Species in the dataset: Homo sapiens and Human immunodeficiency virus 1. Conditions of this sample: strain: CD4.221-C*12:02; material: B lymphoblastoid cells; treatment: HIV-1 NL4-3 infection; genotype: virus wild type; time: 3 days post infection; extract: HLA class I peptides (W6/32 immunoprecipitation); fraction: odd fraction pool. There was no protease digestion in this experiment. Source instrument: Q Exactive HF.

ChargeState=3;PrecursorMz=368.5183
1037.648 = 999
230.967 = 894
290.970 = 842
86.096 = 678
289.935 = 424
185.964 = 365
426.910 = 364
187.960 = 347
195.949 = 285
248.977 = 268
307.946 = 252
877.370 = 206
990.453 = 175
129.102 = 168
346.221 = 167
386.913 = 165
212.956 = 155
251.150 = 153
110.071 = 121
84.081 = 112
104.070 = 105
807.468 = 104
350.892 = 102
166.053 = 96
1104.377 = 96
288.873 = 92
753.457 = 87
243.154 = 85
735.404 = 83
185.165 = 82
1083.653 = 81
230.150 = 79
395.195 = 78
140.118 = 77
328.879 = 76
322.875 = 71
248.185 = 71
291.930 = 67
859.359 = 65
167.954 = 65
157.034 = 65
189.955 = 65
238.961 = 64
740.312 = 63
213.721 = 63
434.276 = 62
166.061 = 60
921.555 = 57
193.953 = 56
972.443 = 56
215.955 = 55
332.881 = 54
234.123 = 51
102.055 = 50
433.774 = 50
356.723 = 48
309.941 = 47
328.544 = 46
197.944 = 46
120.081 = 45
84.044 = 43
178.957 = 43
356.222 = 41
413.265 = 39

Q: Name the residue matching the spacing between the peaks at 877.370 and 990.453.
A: The residue mass of leucine or isoleucine (L/I) is 113.084, which matches the gap of 113.083.

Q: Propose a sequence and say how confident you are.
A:
  IIHDTETKM[+15.9949] | confident, 99%

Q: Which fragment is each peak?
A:
84.044,E-H2O immonium
84.081,K-NH3 immonium
86.096,L/I immonium
102.055,E immonium
110.071,H immonium
166.053,y1
230.150,y2-CH4SO
346.221,b3-H2O
395.195,y3
740.312,y6
859.359,y7-H2O
877.370,y7
972.443,y8-H2O
990.453,y8

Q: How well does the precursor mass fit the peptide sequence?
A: The calculated m/z comes out at 368.5182, for an error of +0.2 ppm.

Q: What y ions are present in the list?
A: y1, y3, y6, y7 and y8.